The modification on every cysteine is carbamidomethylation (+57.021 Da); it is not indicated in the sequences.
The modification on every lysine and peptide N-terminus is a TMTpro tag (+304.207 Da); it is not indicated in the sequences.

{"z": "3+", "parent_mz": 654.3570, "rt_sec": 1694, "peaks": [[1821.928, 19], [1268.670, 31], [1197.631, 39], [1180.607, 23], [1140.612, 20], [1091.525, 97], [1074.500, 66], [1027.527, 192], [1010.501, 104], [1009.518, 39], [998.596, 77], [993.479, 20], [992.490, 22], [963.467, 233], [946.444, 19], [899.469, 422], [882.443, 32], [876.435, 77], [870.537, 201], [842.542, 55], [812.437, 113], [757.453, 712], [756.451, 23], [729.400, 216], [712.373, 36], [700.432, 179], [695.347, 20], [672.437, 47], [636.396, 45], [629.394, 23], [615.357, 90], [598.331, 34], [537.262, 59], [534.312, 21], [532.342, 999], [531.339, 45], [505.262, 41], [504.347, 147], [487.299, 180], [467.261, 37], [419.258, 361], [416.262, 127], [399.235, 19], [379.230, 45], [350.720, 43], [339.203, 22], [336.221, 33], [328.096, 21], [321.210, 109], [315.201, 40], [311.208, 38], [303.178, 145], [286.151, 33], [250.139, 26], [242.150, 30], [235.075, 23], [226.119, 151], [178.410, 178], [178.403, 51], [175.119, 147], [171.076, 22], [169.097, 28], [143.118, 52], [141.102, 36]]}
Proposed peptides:
- NIPAGLQSM[+15.9949]NQALQR (almost certain)
PTMs: oxidation on M9
Monoisotopic mass: 1960.0485 Da
Bonds covered: 14 of 14
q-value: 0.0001
Source protein: Rab-like protein 6 (RABL6, Q3YEC7)
Protein positions: 20-34
Peak identities: 141.102 (internal-PA-28), 169.097 (internal-PA), 175.119 (y1), 226.119 (internal-PAG), 235.075 (internal-SM[+15.9949]), 242.150 (internal-LQ), 286.151 (y2-17), 303.178 (y2), 339.203 (internal-IPAG), 399.235 (y3-17), 416.262 (y3), 419.258 (b1), 467.261 (internal-PAGLQ), 487.299 (y4), 504.347 (a2), 532.342 (b2), 537.262 (y9-18^2), 598.331 (y5-17), 615.357 (y5), 629.394 (b3), 672.437 (a4), 700.432 (b4), 712.373 (y6-17), 729.400 (y6), 757.453 (b5), 812.437 (y7-64), 842.542 (a6), 870.537 (b6), 876.435 (y7), 899.469 (y8-64), 946.444 (y8-17), 963.467 (y8), 998.596 (b7), 1027.527 (y9-64), 1074.500 (y9-17), 1091.525 (y9), 1140.612 (y10-64), 1197.631 (y11-64), 1268.670 (y12-64)

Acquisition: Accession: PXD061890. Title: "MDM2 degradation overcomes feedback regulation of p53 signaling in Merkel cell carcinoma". Sample species: Homo sapiens. Enzyme: trypsin. Mass spectrometer: Orbitrap Fusion Lumos. Fragmentation method: HCD.